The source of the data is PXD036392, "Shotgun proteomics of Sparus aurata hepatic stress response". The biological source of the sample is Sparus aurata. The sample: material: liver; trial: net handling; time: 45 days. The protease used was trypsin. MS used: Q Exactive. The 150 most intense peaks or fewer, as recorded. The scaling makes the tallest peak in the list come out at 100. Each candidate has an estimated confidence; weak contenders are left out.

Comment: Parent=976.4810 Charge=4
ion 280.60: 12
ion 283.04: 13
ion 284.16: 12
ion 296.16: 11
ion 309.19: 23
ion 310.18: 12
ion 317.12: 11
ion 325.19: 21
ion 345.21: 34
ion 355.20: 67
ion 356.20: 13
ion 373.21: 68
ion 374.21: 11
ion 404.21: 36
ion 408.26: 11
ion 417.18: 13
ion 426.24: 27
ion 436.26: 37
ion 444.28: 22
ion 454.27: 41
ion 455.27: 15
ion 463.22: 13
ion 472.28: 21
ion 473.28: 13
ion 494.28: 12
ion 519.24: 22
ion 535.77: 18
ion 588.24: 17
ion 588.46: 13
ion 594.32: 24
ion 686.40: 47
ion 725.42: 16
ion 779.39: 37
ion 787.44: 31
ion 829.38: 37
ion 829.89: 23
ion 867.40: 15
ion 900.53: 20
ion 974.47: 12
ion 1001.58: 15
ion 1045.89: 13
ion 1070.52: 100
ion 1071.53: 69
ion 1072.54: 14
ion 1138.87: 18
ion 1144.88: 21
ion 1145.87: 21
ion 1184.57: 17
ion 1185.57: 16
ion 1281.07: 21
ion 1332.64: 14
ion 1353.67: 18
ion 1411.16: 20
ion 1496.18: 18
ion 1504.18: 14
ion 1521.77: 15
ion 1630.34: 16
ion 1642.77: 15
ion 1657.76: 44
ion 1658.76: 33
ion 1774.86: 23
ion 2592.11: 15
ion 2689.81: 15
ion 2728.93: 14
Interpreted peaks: y4+ (404.21) | y5+ +D (519.24) | y7+ +FL (779.39) | y10+ +PGH (1070.52) | y10++ (535.77) | y11+ +N (1184.57) | y15+ (1657.76) | y15++ (829.38) | b4+ (373.21) | b5+ +V (472.28) | b4-H2O+ (355.20) | b5-H2O+ (454.27) | a4+ (345.21) | a5+ (444.28) | internal-PNL (325.19) | internal-WET (417.18) | internal-PNLT (426.24) | internal-PDNFN (588.24) | b4-H2O+ M+1 (356.20) | b4+ M+1 (374.21) | b5-H2O+ M+1 (455.27) | b5+ M+1 (473.28) | y15++ M+1 (829.89) | y10+ M+1 (1071.53) | y10+ M+2 (1072.54) | y11+ M+1 (1185.57) | y15+ M+1 (1658.76)
What it could be:
#1 GTTLVPNLTSVLFDKNEWETPDNFNPGHFLDAEGK (prob. 60%)
Precursor neutral mass: 3901.895 Da
Looks chimeric with: AVLVSLKPSTLPSVC(+57.02)LGGFTITPPAVFR (3+), giving y6+ (686.40) | y7+ (787.44) | y8+ (900.53) | y9+ (1001.58)